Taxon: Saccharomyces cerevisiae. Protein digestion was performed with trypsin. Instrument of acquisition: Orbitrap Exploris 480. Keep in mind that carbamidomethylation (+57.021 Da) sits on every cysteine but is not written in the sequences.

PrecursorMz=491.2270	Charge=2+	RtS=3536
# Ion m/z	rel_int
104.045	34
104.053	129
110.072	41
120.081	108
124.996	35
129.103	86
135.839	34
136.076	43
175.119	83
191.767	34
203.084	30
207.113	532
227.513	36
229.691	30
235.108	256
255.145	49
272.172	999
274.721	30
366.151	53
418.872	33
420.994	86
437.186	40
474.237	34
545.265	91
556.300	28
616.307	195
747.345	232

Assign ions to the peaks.
175.12 is y1+ +R | 272.17 is y2+ +P | 474.24 is y4+ +SD | 545.27 is y5+ +A | 616.31 is y6+ +A | 747.35 is y7+ +M | 235.11 is b2+ +SF | 366.15 is b3+ +M | 437.19 is b4+ +A | 255.15 is y2-NH3+ | 207.11 is a2+ | 203.08 is internal-MA | 104.05 is immonium M | 120.08 is immonium F

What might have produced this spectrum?
SFMAASDPR
P(correct): 99%

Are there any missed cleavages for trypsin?
Zero.